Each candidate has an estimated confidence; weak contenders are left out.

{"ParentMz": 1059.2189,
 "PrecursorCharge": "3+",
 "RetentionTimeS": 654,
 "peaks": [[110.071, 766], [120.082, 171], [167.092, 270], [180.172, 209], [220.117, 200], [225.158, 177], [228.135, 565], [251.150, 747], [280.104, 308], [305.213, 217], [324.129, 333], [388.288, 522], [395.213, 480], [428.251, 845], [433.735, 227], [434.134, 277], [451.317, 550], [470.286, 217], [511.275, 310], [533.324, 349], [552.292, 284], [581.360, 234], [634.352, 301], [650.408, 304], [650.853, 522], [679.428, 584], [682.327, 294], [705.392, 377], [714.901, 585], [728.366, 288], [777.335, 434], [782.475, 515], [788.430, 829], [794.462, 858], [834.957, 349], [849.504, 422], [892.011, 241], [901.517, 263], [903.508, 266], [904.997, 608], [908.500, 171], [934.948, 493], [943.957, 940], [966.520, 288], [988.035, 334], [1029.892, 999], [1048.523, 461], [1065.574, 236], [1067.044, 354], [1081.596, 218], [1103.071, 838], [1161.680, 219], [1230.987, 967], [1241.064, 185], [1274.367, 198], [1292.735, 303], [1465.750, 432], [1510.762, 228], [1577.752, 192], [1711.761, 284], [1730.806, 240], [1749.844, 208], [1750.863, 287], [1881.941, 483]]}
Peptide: (tmtpro)-SANGPGLYLIHGPNLYC(cam)YSDVEK(tmtpro) - fair
Observed mass: 3174.635 Da
Matched peaks: 110.07 H immonium, 305.21 cleaved tag, 451.32 y(1)+, 634.35 b(4)+, 679.43 y(3)+, 705.39 b(11)-H2O++, 788.43 b(6)+, 794.46 y(4)+, 901.52 b(7)+, 905.00 b(15)++, 934.95 y(13)-NH3++, 1577.75 y(10)-NH3+, 1730.81 y(12)-H2O+

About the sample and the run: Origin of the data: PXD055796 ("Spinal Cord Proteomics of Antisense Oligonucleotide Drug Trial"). organism=Homo sapiens. Proteolysis: trypsin. Instrument used: Orbitrap Astral. Fragmentation used: HCD.